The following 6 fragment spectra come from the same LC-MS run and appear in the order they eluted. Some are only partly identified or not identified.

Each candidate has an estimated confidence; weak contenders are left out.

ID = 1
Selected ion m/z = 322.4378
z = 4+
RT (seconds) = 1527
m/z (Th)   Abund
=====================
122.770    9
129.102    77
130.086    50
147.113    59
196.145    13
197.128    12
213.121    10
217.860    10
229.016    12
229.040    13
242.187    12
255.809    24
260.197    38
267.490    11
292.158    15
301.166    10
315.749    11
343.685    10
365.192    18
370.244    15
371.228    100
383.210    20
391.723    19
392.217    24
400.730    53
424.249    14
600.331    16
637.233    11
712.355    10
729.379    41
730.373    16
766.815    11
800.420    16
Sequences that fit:
#1 KLKDDEVAQLK (secure)
PTMs: none; Precursor mass error: -1.6 ppm; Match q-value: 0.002; Taxon: Homo sapiens
Peak identities: 129.102 y1-H2O, 130.086 y1-NH3, 147.113 y1, 242.187 b2, 260.197 y2, 292.158 b5-NH3++, 365.192 b6++, 370.244 y3-H2O, 371.228 y3-NH3, 600.331 b5, 712.355 b6-NH3, 729.379 b6

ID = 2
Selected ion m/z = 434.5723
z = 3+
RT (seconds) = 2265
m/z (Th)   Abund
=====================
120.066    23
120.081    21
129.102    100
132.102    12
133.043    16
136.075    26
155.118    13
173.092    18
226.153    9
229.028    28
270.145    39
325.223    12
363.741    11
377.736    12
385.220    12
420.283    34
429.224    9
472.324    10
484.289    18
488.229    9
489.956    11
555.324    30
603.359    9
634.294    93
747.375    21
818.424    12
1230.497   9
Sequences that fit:
#1 KQAGVAIGRLC(+57.02)E (probable)
PTMs: carbamidomethylation on C11; Precursor mass error: +2.2 ppm; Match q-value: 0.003; Taxon: Homo sapiens
Peak identities: 120.081 b2-H2O++, 133.043 imm(C(cam)), 385.220 b4, 484.289 b5, 555.324 b6, 634.294 y5, 747.375 y6, 818.424 y7

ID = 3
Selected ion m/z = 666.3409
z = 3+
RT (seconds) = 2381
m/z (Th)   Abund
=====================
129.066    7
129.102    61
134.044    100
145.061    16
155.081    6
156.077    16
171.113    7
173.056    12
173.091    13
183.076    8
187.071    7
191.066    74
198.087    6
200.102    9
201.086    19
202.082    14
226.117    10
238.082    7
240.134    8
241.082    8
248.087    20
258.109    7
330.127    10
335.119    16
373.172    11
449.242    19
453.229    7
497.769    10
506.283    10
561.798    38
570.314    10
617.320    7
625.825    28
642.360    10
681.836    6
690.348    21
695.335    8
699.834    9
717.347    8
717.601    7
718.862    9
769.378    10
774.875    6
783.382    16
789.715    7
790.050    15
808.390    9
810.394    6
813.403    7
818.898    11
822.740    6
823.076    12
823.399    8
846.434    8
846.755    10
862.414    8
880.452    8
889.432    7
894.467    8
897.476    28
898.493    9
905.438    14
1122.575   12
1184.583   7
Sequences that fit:
#1 KAPAQTPAEPTPGYEVGQR (uncertain)
Peak identities: 240.134 b5-NH3++, 453.229 y8++, 808.390 y7, 810.394 b16-H2O++, 894.467 b9, 905.438 y8
Probable second peptide in the scan: KEDLRPSAPQQEGEASKEKEEVAEEAQSGGD, charge 5, m/z 666.51; its peaks: 134.044 y1, 191.066 y2, 248.087 y3, 335.119 y4, 373.172 b3, 642.360 b5, 897.476 b8

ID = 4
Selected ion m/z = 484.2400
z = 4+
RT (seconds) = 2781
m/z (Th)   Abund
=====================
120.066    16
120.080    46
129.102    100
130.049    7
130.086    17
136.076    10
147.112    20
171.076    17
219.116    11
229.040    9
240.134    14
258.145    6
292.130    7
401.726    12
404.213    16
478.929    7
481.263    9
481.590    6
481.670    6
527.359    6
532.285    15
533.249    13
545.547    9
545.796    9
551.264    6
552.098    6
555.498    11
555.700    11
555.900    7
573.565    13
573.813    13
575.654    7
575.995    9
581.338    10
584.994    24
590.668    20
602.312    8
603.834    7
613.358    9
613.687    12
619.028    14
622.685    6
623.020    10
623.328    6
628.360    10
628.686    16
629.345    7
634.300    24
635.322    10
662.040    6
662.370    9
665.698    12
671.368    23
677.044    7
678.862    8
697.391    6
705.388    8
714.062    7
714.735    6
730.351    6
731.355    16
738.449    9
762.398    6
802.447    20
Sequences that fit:
#1 KVEEHEETFEEKLVST (uncertain)
Peak identities: 120.066 y1, 120.080 imm(F)

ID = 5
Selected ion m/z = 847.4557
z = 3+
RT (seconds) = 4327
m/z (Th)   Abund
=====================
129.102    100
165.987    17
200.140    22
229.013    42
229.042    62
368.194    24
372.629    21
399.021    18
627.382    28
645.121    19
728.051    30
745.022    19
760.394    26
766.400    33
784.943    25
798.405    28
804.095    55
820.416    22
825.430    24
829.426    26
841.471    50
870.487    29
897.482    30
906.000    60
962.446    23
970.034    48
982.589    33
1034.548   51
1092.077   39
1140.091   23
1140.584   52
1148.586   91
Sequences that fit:
#1 KEQIKELIEKNSQLEQENNLL (probable)
PTMs: none; Precursor mass error: -1.6 ppm; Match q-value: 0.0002; Taxon: Homo sapiens
Peak identities: 368.194 b3-H2O, 627.382 b5, 784.943 b13++, 841.471 b14++, 897.482 b15-NH3++, 906.000 b15++, 970.034 b16++, 982.589 b8, 1034.548 b17++, 1140.091 b19-NH3++, 1140.584 b19-NH3++ M+1, 1148.586 b19++

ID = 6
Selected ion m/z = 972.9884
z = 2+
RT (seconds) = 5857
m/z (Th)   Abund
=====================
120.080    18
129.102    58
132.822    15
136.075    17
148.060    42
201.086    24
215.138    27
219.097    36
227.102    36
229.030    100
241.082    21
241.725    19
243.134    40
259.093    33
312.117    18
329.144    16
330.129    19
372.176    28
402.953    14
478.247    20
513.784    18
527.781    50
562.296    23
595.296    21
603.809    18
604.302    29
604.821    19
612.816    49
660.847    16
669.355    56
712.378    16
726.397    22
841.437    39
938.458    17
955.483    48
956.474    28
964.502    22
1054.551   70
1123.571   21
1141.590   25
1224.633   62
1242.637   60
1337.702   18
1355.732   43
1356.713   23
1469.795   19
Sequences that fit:
#1 KLQNELDNVSTLLEEAE (secure)
PTMs: none; Precursor mass error: -3.3 ppm; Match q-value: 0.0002; Taxon: Homo sapiens
Peak identities: 148.060 y1, 201.086 y2-H2O, 215.138 int TL, 219.097 y2, 241.082 int EE-H2O, 243.134 int EL, 259.093 int EE, 329.144 int DNV, 330.129 y3-H2O, 372.176 int LEE, 478.247 b8++, 527.781 b9++, 562.296 b10-H2O++, 612.816 b11-H2O++, 669.355 b12-H2O++, 726.397 b13-NH3++, 841.437 b7, 938.458 b8-NH3, 955.483 b8, 1054.551 b9, 1123.571 b10-H2O, 1141.590 b10, 1224.633 b11-H2O, 1242.637 b11, 1337.702 b12-H2O, 1355.732 b12

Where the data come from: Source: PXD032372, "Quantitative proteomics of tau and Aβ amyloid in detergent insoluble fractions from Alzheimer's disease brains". Taxon: Homo sapiens. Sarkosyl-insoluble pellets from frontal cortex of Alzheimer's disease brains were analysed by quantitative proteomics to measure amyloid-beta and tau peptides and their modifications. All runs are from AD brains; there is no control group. Proteins were subjected to digestion with Lys-N. MS/MS on Orbitrap Eclipse, fragmentation by HCD.